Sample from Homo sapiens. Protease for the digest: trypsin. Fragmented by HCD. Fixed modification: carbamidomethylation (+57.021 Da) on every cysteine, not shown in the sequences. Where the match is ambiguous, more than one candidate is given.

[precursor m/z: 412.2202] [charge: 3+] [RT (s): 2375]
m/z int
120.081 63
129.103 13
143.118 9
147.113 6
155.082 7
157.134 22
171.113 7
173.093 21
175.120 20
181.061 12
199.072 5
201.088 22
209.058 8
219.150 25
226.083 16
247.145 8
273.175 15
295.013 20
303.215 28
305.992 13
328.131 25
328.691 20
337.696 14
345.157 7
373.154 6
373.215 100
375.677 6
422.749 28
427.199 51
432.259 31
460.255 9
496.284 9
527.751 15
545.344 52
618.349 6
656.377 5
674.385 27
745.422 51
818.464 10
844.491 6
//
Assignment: ENFVAEIQ[Deamidated]KR
Posterior probability: 0.99
Elemental formula: C54H87N15O18
Monoisotopic mass: 1233.6354 Da
Precursor error: +2.8 ppm
Explained intensity: 71%
Protein: Histidine--tRNA ligase, mitochondrial (HARS2, P49590)
Residues whose order the peaks leave open: E1-N2
Ion assignments: 175.120 is y1; 303.215 is y2; 432.259 is y3; 545.344 is y4; 273.175 is y4^2; 674.385 is y5; 337.696 is y5^2; 745.422 is y6; 373.215 is y6^2; 844.491 is y7; 422.749 is y7^2; 496.284 is y8^2; 656.377 is y5-H2O; 328.691 is y5-H2O^2; 226.083 is b2-H2O; 373.154 is b3-H2O; 143.118 is VA-CO internal; 171.113 is VA internal; 173.093 is AE-CO internal; 201.088 is AE internal; 219.150 is FV-CO internal; 247.145 is FV internal; 120.081 is immonium F